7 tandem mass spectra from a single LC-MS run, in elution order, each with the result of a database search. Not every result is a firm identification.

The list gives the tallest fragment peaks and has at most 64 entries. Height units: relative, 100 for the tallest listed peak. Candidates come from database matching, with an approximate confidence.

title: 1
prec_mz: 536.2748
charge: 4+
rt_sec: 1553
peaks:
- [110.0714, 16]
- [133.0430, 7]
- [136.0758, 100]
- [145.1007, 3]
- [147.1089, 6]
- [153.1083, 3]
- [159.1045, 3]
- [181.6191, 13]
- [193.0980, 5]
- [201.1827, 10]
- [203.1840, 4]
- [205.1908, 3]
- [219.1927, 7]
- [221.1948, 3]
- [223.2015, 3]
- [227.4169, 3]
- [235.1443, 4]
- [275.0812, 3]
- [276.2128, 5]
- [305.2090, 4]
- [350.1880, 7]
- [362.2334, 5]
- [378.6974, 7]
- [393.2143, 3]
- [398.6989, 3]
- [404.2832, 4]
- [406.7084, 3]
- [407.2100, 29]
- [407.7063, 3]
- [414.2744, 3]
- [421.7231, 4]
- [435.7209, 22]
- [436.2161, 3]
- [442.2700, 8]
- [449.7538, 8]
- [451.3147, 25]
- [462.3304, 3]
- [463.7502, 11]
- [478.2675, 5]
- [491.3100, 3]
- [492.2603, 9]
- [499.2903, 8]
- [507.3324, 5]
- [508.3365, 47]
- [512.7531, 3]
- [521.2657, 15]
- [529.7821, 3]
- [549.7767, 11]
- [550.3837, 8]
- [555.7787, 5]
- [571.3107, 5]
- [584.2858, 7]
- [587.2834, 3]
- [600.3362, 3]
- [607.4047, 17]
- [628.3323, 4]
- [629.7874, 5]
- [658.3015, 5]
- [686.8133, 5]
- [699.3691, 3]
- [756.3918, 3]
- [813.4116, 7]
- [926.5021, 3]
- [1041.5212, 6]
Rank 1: unknown
Neutral mass: 2141.070 Da

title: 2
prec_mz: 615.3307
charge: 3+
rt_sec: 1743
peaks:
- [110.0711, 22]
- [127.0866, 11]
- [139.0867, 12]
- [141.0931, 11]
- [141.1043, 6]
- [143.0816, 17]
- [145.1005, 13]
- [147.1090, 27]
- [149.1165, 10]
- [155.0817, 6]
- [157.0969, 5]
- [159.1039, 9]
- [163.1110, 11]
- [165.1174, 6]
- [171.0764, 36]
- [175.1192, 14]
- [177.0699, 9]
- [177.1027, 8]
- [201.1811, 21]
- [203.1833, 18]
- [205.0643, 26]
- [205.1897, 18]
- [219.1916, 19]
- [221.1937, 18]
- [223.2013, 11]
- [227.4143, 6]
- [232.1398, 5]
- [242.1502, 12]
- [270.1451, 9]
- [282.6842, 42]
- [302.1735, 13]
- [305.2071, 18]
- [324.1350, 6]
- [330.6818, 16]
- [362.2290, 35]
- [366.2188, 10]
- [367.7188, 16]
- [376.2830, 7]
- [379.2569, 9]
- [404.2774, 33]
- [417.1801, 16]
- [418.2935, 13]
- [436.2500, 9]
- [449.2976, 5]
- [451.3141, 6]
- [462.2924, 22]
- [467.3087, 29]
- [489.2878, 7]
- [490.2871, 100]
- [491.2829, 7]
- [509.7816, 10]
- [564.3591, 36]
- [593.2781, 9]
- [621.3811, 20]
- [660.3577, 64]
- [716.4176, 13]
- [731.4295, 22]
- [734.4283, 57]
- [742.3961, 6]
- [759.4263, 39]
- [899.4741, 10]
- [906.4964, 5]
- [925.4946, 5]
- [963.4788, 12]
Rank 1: [+304.2054]-GQP[+15.9949]GVM[+15.9949]GFP[+15.9949]GP[+15.9949]K[+304.2054]
Assignment confidence: moderate, 75%
Also possible: none
Neutral mass: 1842.970 Da
What each peak is: 451.3141 is y1; 564.3591 is y2; 282.6842 is y2++; 621.3811 is y3; 734.4283 is y4; 367.7188 is y4++; 362.2290 is b1; 490.2871 is b2; 660.3577 is b4; 759.4263 is b5; 963.4788 is b7; 716.4176 is y4-H2O; 742.3961 is b5-NH3; 462.2924 is a2; 731.4295 is a5; 143.0816 is P[+15.9949]G-CO internal; 157.0969 is GV internal; 171.0764 is P[+15.9949]G internal; 205.0643 is M[+15.9949]G internal; 305.2071 is whole tag

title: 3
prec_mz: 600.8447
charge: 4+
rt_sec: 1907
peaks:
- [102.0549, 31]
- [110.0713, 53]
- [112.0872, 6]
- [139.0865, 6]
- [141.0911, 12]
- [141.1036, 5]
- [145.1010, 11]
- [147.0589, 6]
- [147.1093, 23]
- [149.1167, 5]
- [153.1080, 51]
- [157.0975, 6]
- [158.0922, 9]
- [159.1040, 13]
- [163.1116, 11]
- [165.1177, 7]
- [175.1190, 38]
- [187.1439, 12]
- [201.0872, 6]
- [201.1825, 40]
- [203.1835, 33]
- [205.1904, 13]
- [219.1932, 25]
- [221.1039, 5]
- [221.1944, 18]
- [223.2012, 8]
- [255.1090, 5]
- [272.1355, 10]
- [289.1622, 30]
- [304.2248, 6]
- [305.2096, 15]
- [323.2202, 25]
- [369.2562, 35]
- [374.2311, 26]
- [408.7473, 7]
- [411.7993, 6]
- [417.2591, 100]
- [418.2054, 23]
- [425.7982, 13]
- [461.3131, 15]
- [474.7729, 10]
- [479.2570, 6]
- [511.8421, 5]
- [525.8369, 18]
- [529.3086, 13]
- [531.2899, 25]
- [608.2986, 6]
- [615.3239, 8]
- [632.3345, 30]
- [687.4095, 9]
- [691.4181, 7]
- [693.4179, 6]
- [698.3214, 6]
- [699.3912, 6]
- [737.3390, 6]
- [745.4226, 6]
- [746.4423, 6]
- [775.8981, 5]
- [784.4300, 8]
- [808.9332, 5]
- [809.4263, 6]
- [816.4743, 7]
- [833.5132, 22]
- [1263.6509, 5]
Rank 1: [+304.2054]-K[+304.2054]IAELC[+71.0371]DDPK[+304.2054]ER
Assignment confidence: moderate, 70%
Also possible: none
Neutral mass: 2399.350 Da
What each peak is: 175.1190 is y1; 833.5132 is y4; 417.2591 is y4++; 474.7729 is y5++; 775.8981 is y10++; 369.2562 is b1++; 425.7982 is b2++; 461.3131 is b3++; 525.8369 is b4++; 784.4300 is b8++; 158.0922 is y1-NH3; 816.4743 is y4-NH3; 408.7473 is y4-NH3++; 102.0549 is imm. E; 112.0872 is imm. R-NH3; 305.2096 is whole tag

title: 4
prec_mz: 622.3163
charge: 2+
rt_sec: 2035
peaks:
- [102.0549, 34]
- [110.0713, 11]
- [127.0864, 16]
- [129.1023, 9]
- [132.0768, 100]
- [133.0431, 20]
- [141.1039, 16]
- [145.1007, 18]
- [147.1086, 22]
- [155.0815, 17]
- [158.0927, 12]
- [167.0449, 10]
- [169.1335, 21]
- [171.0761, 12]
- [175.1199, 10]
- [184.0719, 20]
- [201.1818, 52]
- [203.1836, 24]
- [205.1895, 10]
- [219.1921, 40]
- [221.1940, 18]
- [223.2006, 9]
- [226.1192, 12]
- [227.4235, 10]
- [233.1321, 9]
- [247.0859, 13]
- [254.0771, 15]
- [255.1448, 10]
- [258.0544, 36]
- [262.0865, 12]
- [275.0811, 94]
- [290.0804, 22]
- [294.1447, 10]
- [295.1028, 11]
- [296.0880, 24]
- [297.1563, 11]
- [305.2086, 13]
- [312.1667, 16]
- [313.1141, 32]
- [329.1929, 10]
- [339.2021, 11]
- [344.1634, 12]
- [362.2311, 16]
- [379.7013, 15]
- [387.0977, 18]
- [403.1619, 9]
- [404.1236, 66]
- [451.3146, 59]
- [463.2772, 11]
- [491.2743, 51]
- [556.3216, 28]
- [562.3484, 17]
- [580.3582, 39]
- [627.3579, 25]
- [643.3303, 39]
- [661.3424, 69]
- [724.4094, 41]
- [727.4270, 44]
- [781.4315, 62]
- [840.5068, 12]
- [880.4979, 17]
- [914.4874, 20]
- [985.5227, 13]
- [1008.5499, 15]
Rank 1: NC[+57.0215]ELFEK[+304.2054]
Assignment confidence: very high, 98%
Also possible: none
Error: -3.3 ppm
Explained intensity: 29%
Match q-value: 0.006
Neutral mass: 1242.618 Da
What each peak is: 451.3146 is y1; 580.3582 is y2; 727.4270 is y3; 840.5068 is y4; 275.0811 is b2; 404.1236 is b3; 562.3484 is y2-H2O; 258.0544 is b2-NH3; 387.0977 is b3-NH3; 247.0859 is a2; 403.1619 is C[+57.0215]EL internal; 102.0549 is imm. E; 133.0431 is imm. C(cam)

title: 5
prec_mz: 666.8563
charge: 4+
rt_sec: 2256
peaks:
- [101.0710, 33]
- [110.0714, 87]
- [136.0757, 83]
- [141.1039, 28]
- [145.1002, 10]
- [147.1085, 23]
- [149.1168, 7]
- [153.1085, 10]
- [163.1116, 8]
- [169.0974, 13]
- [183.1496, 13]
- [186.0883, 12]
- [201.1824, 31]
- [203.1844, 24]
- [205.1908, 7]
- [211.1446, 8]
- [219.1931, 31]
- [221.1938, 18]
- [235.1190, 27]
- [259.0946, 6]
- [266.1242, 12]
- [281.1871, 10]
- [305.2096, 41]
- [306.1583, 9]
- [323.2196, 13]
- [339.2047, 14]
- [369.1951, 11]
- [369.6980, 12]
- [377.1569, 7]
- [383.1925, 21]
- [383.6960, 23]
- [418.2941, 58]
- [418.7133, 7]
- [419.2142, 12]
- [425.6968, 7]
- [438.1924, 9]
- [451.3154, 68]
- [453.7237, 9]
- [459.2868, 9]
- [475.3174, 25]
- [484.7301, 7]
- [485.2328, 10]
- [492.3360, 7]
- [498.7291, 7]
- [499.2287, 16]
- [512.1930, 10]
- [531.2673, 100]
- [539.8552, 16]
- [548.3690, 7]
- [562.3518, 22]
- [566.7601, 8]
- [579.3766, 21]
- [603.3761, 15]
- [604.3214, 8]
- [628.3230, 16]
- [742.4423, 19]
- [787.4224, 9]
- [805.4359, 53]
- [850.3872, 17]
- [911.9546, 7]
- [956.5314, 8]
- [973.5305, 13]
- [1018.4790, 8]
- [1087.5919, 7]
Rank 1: [+304.2054]-LGQSDPAPLQHQMDVYQK[+304.2054] at M+1
Assignment confidence: very high, 99%
Also possible: none
Explained intensity: 48%
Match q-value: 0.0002
Protein's organism: Capra hircus
Neutral mass: 2663.396 Da (M+1 peak)
What each peak is: 451.3154 is y1; 579.3766 is y2; 742.4423 is y3; 956.5314 is y5; 1087.5919 is y6; 418.2941 is b1; 475.3174 is b2; 603.3761 is b3; 805.4359 is b5; 973.5305 is b7; 911.9546 is b14++; 562.3518 is y2-NH3; 787.4224 is b5-H2O; 339.2047 is PLQ internal; 512.1930 is HQMD internal; 604.3214 is PLQHQ internal; 101.0710 is imm. Q; 110.0714 is imm. H; 136.0757 is imm. Y; 305.2096 is whole tag

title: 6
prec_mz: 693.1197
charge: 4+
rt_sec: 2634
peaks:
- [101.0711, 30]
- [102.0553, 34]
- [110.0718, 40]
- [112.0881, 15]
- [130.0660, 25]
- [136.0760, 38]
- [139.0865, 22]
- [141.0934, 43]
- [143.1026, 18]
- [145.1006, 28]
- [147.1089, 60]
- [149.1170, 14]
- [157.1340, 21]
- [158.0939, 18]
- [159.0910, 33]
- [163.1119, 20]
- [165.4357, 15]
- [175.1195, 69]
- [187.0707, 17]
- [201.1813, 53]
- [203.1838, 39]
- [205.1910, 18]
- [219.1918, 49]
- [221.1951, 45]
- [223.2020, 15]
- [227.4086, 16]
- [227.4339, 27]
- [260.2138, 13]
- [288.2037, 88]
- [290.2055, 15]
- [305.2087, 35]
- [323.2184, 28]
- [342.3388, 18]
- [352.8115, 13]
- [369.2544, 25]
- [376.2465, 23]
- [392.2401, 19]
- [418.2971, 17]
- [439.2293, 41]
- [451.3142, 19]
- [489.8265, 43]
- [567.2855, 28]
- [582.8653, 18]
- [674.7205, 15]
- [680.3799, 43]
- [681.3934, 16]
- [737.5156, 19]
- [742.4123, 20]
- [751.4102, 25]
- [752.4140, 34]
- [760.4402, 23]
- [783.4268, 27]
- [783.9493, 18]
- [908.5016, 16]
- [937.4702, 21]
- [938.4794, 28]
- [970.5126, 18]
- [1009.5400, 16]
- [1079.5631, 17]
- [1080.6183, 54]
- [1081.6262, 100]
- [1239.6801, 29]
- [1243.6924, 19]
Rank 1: [+304.2054]-K[+304.2054]LQWM[+15.9949]GGGTFTGEALQYTR at M+1
Assignment confidence: high, 90%
Also possible: [+304.2054]-K[+304.2054]LQW[+15.9949]MGGGTFTGEALQYTR at M+1 [very low, 5%]
Explained intensity: 33%
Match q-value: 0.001
Neutral mass: 2768.450 Da (M+1 peak)
What each peak is (first sequence): 175.1195 is y1; 439.2293 is y3; 567.2855 is y4; 680.3799 is y5; 751.4102 is y6; 937.4702 is y8; 737.5156 is b1; 369.2544 is b1++; 489.8265 is b3++; 582.8653 is b4++; 1009.5400 is b13++; 158.0939 is y1-NH3; 783.4268 is b9-H2O++; 101.0711 is imm. Q; 102.0553 is imm. E; 112.0881 is imm. R-NH3; 136.0760 is imm. Y; 159.0910 is imm. W; 752.4140 is y6 isotope; 938.4794 is y8 isotope

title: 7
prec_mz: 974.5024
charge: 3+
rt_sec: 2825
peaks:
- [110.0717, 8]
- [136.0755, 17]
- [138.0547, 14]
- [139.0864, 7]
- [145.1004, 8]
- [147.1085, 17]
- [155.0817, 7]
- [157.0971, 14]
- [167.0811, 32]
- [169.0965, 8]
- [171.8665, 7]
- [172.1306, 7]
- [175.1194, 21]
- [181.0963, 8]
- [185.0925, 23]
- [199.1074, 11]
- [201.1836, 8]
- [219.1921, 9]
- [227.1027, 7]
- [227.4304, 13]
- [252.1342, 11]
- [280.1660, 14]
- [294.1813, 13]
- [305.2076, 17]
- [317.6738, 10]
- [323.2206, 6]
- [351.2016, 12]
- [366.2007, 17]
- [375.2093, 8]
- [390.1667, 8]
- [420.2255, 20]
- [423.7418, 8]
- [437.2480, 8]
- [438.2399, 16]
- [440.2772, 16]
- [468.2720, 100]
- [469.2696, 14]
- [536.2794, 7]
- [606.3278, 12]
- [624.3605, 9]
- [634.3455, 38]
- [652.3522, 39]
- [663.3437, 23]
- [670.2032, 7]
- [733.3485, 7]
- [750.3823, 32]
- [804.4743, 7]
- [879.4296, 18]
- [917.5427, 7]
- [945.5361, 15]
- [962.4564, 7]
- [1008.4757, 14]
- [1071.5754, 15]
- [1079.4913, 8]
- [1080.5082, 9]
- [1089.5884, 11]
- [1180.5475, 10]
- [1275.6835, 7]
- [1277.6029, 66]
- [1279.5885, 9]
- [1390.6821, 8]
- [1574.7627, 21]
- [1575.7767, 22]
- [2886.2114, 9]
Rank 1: [+304.2054]-YPSPPVGSVSAPSLPTAEESPEYVR at M+1
Assignment confidence: very high, 99%
Also possible: none
Explained intensity: 70%
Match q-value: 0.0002
Protein's organism: Capra hircus
Neutral mass: 2920.485 Da (M+1 peak)
What each peak is: 175.1194 is y1; 437.2480 is y3; 663.3437 is y5; 750.3823 is y6; 879.4296 is y7; 1008.4757 is y8; 1079.4913 is y9; 1180.5475 is y10; 1277.6029 is y11; 1390.6821 is y12; 1574.7627 is y14; 468.2720 is b1; 652.3522 is b3; 945.5361 is b6; 1089.5884 is b8; 1275.6835 is b10; 420.2255 is y3-NH3; 733.3485 is y6-NH3; 634.3455 is b3-H2O; 1071.5754 is b8-H2O; 440.2772 is a1; 624.3605 is a3; 917.5427 is a6; 157.0971 is VG internal; 167.0811 is PS-H2O internal; 169.0965 is AP internal; 181.0963 is PT-H2O internal; 185.0925 is PS internal; 199.1074 is PT internal; 227.1027 is PE internal; 294.1813 is PPV internal; 351.2016 is PPVG internal; 390.1667 is PEY internal; 136.0755 is imm. Y; 1575.7767 is y14 isotope

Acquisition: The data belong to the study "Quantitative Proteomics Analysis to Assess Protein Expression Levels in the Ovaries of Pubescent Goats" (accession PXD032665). Sample from Capra hircus. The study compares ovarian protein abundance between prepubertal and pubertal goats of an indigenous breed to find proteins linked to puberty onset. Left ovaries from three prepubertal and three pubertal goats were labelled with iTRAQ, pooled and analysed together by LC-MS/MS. Sample details: strain: Anhui white goat; material: ovary; itraq mix: prepubertal and pubertal ovaries. Proteins were subjected to digestion with trypsin. Which instrument? Q Exactive HF.